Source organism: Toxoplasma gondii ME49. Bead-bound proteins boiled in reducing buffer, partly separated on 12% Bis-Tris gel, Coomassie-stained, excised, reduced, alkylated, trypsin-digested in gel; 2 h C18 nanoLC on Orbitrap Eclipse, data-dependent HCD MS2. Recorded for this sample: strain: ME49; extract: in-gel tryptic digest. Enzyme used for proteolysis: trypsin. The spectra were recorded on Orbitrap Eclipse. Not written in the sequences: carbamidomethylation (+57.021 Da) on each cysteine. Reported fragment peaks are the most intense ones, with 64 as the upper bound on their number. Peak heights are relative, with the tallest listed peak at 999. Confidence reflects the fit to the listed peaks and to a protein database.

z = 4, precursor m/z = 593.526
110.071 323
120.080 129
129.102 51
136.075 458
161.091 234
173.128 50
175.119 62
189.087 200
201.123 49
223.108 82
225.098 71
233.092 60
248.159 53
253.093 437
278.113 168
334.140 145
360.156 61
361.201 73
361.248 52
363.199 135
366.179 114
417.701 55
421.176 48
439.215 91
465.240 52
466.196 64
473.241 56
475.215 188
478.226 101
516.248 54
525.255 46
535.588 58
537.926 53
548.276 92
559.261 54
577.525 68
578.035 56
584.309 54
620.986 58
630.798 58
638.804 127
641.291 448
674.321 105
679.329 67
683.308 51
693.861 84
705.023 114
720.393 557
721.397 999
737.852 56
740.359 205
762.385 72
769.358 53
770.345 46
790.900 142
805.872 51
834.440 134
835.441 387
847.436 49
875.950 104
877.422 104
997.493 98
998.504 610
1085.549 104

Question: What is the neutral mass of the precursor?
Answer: Mass (neutral) 2370.075 Da, computed as (m/z − 1.00728) × 4.

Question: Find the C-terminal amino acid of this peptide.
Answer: The residue is arginine (R).

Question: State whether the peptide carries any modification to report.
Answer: Yes, it is modified: oxidation on M13.

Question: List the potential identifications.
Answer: DHLVTMHDVLDAM(+15.99)HVYDSTR - 99%

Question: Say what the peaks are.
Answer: Imm-H (110.071); Imm-Y (136.075); y1+ (175.119); a2+ (225.098); b2+ (253.093); y3+ (363.199); b3+ (366.179); b7++ (417.701); y7++ (439.215); b4+ (465.240); b8++ (475.215); y4+ (478.226); b5-H2O+ (548.276); precursor-CH4SO++++ (577.525); b11++ (638.804); y5+ (641.291); b12++ (674.321); b6-H2O+ (679.329); y6+ (740.359); y13++ (769.358); y7+ (877.422)

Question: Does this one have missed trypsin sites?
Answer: None.

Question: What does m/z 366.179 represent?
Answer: The peak at m/z 366.179 is assigned to b3+, which represents the first 3 residues (DHL), charge 1+.